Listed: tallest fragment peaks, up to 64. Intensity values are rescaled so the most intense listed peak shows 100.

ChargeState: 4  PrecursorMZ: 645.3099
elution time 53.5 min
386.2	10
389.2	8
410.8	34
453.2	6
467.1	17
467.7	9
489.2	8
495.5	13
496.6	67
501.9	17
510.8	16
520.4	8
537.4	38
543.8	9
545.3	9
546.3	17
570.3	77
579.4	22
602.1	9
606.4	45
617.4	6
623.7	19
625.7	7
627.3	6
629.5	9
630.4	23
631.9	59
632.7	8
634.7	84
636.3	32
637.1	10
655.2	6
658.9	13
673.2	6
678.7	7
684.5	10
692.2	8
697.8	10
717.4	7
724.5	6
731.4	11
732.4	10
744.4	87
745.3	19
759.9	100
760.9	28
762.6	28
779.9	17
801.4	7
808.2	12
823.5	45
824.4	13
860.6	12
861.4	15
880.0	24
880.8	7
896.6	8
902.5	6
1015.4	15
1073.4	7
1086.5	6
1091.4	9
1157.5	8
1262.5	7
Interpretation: [+43.0058]-LHNFHQLSAPQPC[+57.0215]FTFSHPNR (0.45)
Assigned peaks: [(386.2, "y3"), (410.8, "b6++"), (496.6, "y12+++"), (510.8, "b8++"), (520.4, "y13+++"), (546.3, "b9++"), (631.9, "y10++"), (658.9, "b11++"), (692.2, "b5"), (724.5, "y18+++"), (744.4, "y12++"), (762.6, "y19+++"), (779.9, "y13++"), (808.2, "y20+++"), (823.5, "y14++"), (861.4, "b14++"), (880.0, "y15++"), (902.5, "b15-H2O++"), (1073.4, "b9-H2O"), (1091.4, "b9"), (1262.5, "y10")]

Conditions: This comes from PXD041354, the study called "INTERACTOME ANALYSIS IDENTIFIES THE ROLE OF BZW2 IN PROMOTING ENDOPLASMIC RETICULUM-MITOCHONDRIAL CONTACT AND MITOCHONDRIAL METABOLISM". The biological material was derived from Homo sapiens. The sample: strain: HEK293; material: cells; genotype: stable BZW2 expression; extract: anti-FLAG immunoprecipitation. Digestion was done with trypsin. These are CID spectra acquired on Orbitrap Fusion. Low-resolution MS/MS; allow 0.5 m/z on fragment masses.